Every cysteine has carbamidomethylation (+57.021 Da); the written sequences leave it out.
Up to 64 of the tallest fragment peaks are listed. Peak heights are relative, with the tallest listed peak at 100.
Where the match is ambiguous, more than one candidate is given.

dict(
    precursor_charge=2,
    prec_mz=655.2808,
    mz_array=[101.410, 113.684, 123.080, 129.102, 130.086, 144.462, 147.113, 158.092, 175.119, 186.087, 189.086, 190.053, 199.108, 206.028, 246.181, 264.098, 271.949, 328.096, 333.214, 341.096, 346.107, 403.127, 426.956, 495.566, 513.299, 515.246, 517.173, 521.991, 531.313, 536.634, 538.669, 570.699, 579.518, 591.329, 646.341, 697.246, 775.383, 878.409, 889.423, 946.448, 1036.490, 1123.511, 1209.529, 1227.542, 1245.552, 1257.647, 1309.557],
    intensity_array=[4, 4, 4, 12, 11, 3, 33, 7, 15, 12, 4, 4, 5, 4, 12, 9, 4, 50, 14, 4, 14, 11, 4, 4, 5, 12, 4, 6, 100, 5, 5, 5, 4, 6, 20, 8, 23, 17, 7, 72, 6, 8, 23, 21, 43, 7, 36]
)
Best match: ESM(+15.99)GNEDPTSVK
Confidence: 0.99
Not ruled out: nothing close
Modifications: oxidation on M3 | Monoisotopic mass: 1308.5504 Da | Mass error: -2.5 ppm | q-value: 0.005 | Neutral mass: 1308.547 Da
Peak assignments: 147.113 y1 | 246.181 y2 | 333.214 y3 | 531.313 y5 | 646.341 y6 | 775.383 y7 | 889.423 y8 | 946.448 y9 | 129.102 y1-H2O | 130.086 y1-NH3 | 513.299 y5-H2O | 346.107 b3-H2O | 403.127 b4-H2O | 517.173 b5-H2O | 189.086 a2 | 1309.557 prec | 199.108 int(PT)

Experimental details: The sample comes from Nicotiana benthamiana. Experimental condition: material: leaf nuclear fractions and isolated Cajal bodies; extract: fluorescence-activated sorted nuclei and particles, crosslink reversed; method: label-free, Orbitrap Exploris 480, top20 HCD; pooled peak list. enzyme=trypsin. Processing: isotope clusters collapsed and converted to charge 1; other peaks left as measured.